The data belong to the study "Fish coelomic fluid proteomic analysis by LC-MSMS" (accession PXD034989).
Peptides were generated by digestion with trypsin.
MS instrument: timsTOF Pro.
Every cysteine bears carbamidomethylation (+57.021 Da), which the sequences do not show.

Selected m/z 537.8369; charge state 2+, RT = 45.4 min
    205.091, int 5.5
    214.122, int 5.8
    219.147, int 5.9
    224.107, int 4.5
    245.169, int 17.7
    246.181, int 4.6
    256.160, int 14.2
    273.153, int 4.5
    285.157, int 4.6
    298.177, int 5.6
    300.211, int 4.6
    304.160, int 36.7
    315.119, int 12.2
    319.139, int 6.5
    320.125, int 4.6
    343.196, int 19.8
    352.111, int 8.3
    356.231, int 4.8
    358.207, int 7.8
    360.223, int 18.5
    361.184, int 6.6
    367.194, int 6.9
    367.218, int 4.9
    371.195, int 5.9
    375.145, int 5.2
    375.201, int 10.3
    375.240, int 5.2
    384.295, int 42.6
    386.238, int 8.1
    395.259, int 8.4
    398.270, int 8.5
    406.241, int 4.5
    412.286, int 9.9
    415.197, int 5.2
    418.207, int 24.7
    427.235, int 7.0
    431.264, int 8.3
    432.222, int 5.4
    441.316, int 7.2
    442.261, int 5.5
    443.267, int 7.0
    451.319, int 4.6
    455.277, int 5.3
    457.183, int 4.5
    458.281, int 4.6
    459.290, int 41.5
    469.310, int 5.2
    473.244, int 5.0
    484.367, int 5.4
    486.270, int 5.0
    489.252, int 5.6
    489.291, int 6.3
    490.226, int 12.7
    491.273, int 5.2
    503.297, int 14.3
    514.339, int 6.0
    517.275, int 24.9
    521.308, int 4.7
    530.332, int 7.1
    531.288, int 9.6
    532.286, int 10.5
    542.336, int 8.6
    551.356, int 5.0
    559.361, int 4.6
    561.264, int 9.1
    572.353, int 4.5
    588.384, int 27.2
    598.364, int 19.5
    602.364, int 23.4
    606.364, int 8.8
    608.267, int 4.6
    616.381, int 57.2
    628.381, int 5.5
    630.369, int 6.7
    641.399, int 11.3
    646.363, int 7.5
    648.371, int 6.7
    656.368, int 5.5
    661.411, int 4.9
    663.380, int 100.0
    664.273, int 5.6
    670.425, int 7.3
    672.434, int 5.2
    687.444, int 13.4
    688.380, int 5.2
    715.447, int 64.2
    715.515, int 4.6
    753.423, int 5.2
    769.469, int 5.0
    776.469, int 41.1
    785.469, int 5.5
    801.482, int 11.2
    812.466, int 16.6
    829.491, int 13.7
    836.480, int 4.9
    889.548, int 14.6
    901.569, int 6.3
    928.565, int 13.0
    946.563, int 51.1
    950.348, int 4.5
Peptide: KGLIGFVNVK
How sure: secure, 99%
Mods: none | Formula: C51H87N13O12 | Monoisotopic mass: 1073.6597 Da | Precursor mass error: -0.4 ppm | Cleavages seen: 9 of 9 | Source protein: Low-density lipoprotein receptor-related protein 2 isoform X1 (si:dkey-88l16.3, A0A9R0A8Y0) | Neutral mass: 1073.659 Da
Peak assignments: y6+ (663.380); b7+ (715.447); b6+ (616.381); y9+ (946.563); a4+ (384.295); y4+ (459.290); y7+ (776.469); a6+ (588.384); internal-GFVN (418.207); y3-NH3+ (343.196); b6-H2O+ (598.364); y3+ (360.223); b8-NH3+ (812.466); y8+ (889.548); b8+ (829.491); b9+ (928.565); b4+ (412.286); y5+ (606.364); b4-NH3+ (395.259); internal-LIGF (431.264); y6-NH3+ (646.363); a5+ (441.316); internal-FVN (361.184); y4-NH3+ (442.261); b5+ (469.310); y2+ (246.181); b8-H2O++ (406.241)